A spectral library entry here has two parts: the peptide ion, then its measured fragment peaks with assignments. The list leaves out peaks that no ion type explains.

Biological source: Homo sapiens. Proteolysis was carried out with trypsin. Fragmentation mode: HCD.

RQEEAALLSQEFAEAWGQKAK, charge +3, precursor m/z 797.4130
mz 120.081 abund 368 immonium F
mz 129.102 abund 459 y1-H2O
mz 130.086 abund 102 y1-NH3
mz 147.113 abund 180 y1
mz 159.092 abund 119 immonium W
mz 201.087 abund 103 int. EA
mz 201.124 abund 119 y2-NH3
mz 216.098 abund 219 int. SQ
mz 218.150 abund 101 y2
mz 258.109 abund 130 int. QE
mz 343.167 abund 120 b6^2
mz 345.141 abund 198 int. SQE
mz 346.245 abund 159 y3
mz 348.155 abund 78 int. EFA
mz 399.710 abund 136 b7^2
mz 456.251 abund 151 b8^2
mz 499.768 abund 86 b9^2
mz 500.262 abund 153 int. WGQK
mz 531.325 abund 379 y5
mz 543.252 abund 78 b4
mz 568.297 abund 75 y10^2
mz 614.289 abund 221 b5
mz 628.317 abund 193 b11^2
mz 685.327 abund 999 b6
mz 717.405 abund 403 y6
mz 788.441 abund 357 y7
mz 883.500 abund 235 a8
mz 911.495 abund 768 b8
mz 917.488 abund 317 y8
mz 970.530 abund 83 a9
mz 980.517 abund 155 b9-H2O
mz 988.521 abund 498 y9
mz 998.526 abund 312 b9
mz 1126.587 abund 169 b10
mz 1135.590 abund 402 y10
mz 1227.636 abund 105 a11
mz 1255.628 abund 265 b11
mz 1264.633 abund 283 y11
mz 1392.686 abund 105 y12
mz 1479.722 abund 187 y13
How sure: 90%

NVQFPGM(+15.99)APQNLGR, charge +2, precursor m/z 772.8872
mz 101.072 abund 380 immonium Q
mz 120.081 abund 138 immonium F
mz 141.103 abund 69 int. AP-CO
mz 158.093 abund 33 y1-NH3
mz 169.098 abund 92 int. AP
mz 175.120 abund 196 y1
mz 186.124 abund 565 a2
mz 200.140 abund 50 int. VQ-CO
mz 214.119 abund 409 b2
mz 228.136 abund 118 int. VQ
mz 232.141 abund 108 y2
mz 248.140 abund 167 int. QF-CO
mz 276.134 abund 132 int. QF
mz 302.119 abund 70 int. PGM(+15.99)
mz 324.170 abund 64 b3-H2O
mz 325.153 abund 91 b3-NH3
mz 342.178 abund 613 b3
mz 345.225 abund 31 y3
mz 373.158 abund 71 int. PGM(+15.99)A
mz 489.250 abund 72 b4
mz 496.772 abund 65 y10-CH4SO^2
mz 528.768 abund 288 y10^2
mz 602.310 abund 51 y11^2
mz 657.824 abund 34 y12-NH3^2
mz 684.379 abund 291 y6
mz 959.478 abund 69 y9
mz 992.529 abund 999 y10-CH4SO
mz 1056.527 abund 834 y10
mz 1139.598 abund 233 y11-CH4SO
mz 1203.602 abund 153 y11
mz 1331.661 abund 34 y12
How sure: 99%

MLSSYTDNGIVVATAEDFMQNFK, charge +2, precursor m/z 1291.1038
mz 104.054 abund 58 immonium M
mz 136.076 abund 98 immonium Y
mz 217.137 abund 205 a2
mz 245.132 abund 183 b2
mz 294.182 abund 102 y2
mz 320.125 abund 96 int. SSY-H2O
mz 332.164 abund 89 b3
mz 338.135 abund 62 int. SSY
mz 391.199 abund 59 y3-NH3
mz 401.186 abund 143 b4-H2O
mz 408.224 abund 252 y3
mz 518.274 abund 81 y4-H2O
mz 519.259 abund 154 y4-NH3
mz 536.286 abund 247 y4
mz 564.250 abund 86 b5-H2O
mz 665.296 abund 65 b6-H2O
mz 667.326 abund 277 y5
mz 798.333 abund 80 b7
mz 814.393 abund 366 y6
mz 894.367 abund 69 b8-H2O
mz 895.360 abund 71 b8-NH3
mz 912.381 abund 105 b8
mz 929.419 abund 244 y7
mz 951.381 abund 97 b9-H2O
mz 952.375 abund 171 b9-NH3
mz 969.399 abund 223 b9
mz 1054.488 abund 69 a10
mz 1058.463 abund 258 y8
mz 1064.474 abund 121 b10-H2O
mz 1065.463 abund 115 b10-NH3
mz 1082.483 abund 120 b10
mz 1129.501 abund 334 y9
mz 1163.548 abund 77 b11-H2O
mz 1164.532 abund 90 b11-NH3
mz 1181.546 abund 74 b11
mz 1230.548 abund 559 y10
mz 1283.569 abund 69 y11-H2O
mz 1284.567 abund 73 y11-NH3
mz 1301.586 abund 999 y11
mz 1382.646 abund 55 y12-H2O
mz 1383.628 abund 57 y12-NH3
mz 1400.655 abund 853 y12
mz 1482.705 abund 65 y13-NH3
mz 1499.724 abund 894 y13
mz 1612.811 abund 96 y14
mz 1669.826 abund 184 y15
mz 1783.866 abund 108 y16
mz 1898.894 abund 99 y17
mz 1999.945 abund 83 y18
How sure: 99%